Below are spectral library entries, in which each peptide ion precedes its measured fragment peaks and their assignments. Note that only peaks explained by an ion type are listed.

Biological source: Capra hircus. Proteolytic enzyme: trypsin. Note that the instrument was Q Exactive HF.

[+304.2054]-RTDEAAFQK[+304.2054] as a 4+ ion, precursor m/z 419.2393
101.0710/311 "Imm-Q"
102.0550/49 "Imm-E"
217.0818/14 "internal TD"
226.1610/14 "y1²⁺"
231.1583/21 "b1²⁺"
276.1341/14 "internal FQ"
281.6831/38 "b2²⁺"
290.1941/32 "y2²⁺"
330.1902/24 "b3-H2O²⁺"
339.1959/800 "b3²⁺"
394.7098/17 "b4-H2O²⁺"
403.7173/989 "b4²⁺"
439.2359/999 "b5²⁺"
451.3139/367 "y1"
474.7547/521 "b6²⁺"
548.2887/15 "b7²⁺"
556.8003/28 "y7²⁺"
562.3461/237 "y2-NH3"
579.3776/53 "y2"
660.3588/64 "b3-NH3"
677.3859/127 "b3"
789.4005/49 "b4-NH3"
806.4261/248 "b4"
849.4695/87 "a5"
877.4648/278 "b5"
920.5062/203 "a6"
931.4697/17 "b6-NH3"
948.5018/172 "b6"
Confidence in the match: 0.99

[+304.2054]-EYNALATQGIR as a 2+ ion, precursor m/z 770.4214
101.0711/49 "Imm-Q"
102.0551/40 "Imm-E"
112.0871/43 "Imm-R-NH3"
136.0753/92 "Imm-Y"
143.1186/33 "internal GI-CO"
158.0922/137 "y1-NH3"
171.1134/28 "internal GI"
175.1189/416 "y1"
185.1285/34 "internal AL"
186.0876/53 "internal NA"
230.1138/45 "internal TQ"
271.1757/71 "y2-NH3"
278.1130/60 "internal YN"
287.1362/41 "internal TQG"
299.1718/70 "internal NAL"
305.2104/51 "whole tag"
328.1961/91 "y3-NH3"
345.2254/85 "y3"
349.1484/52 "internal YNA"
358.1733/51 "internal ATQG"
370.2091/29 "internal NALA"
406.2565/98 "a1"
434.2506/532 "b1"
456.2589/66 "y4-NH3"
473.2833/85 "y4"
557.3010/57 "y5-NH3"
569.3209/62 "a2"
574.3351/91 "y5"
597.3126/103 "b2"
628.3419/35 "y6-NH3"
645.3696/190 "y6"
683.3702/32 "a3"
711.3589/222 "b3"
758.4520/144 "y7"
761.4197/40 "precursor-H2O²⁺"
782.3945/295 "b4"
829.4874/205 "y8"
867.4832/45 "a5"
878.4438/33 "b5-NH3"
895.4803/147 "b5"
926.5015/69 "y9-NH3"
943.5333/277 "y9"
966.5179/86 "b6"
1049.5508/30 "b7-H2O"
1106.5927/583 "y10"
1235.6388/999 "b9-NH3"
1252.6339/26 "b9"
Confidence in the match: 0.99

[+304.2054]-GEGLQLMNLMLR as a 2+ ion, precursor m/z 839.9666
104.0525/83 "Imm-M"
112.0867/88 "Imm-R-NH3"
158.0920/66 "y1-NH3"
175.1194/516 "y1"
217.1386/102 "internal LM-CO"
245.1328/85 "internal LM"
271.1768/67 "y2-NH3"
288.2030/73 "y2"
359.1772/162 "internal LMN"
362.2296/263 "b1"
419.2464/86 "y3"
463.2778/63 "a2"
491.2732/137 "b2"
548.2917/158 "b3"
633.3910/104 "a4"
646.3780/99 "y5"
661.3841/138 "b4"
777.4207/120 "y6"
789.4409/267 "b5"
890.4899/194 "y7"
902.5138/224 "b6"
1018.5488/148 "y8"
1033.5577/91 "b7"
1131.6381/83 "y9"
1147.6163/120 "b8"
1188.6768/279 "y10"
1374.7289/999 "b10-NH3"
Confidence in the match: 0.99

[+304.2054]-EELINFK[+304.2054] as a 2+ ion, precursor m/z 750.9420
102.0555/83 "Imm-E"
406.2580/151 "a1"
434.2518/619 "b1"
451.3145/368 "y1"
535.2999/260 "a2"
563.2933/999 "b2"
598.3854/229 "y2"
648.3784/371 "a3"
658.3604/74 "b3-H2O"
676.3748/951 "b3"
712.4258/195 "y3"
789.4592/359 "b4"
825.5099/146 "y4"
903.4998/424 "b5"
1050.5754/147 "b6"
Confidence in the match: 0.98

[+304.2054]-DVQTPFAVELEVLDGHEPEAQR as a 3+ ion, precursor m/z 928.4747
102.0552/321 "Imm-E"
110.0712/353 "Imm-H"
175.1178/388 "y1"
316.1653/257 "internal PFA"
374.2141/347 "y3"
420.2354/967 "b1"
519.3055/327 "b2"
600.3120/999 "y5"
647.3646/494 "b3"
729.3511/438 "y6"
748.4063/649 "b4"
923.4290/664 "y8"
1063.5822/556 "b7"
1151.5413/367 "y10"
1291.6853/531 "b9"
Confidence in the match: 0.99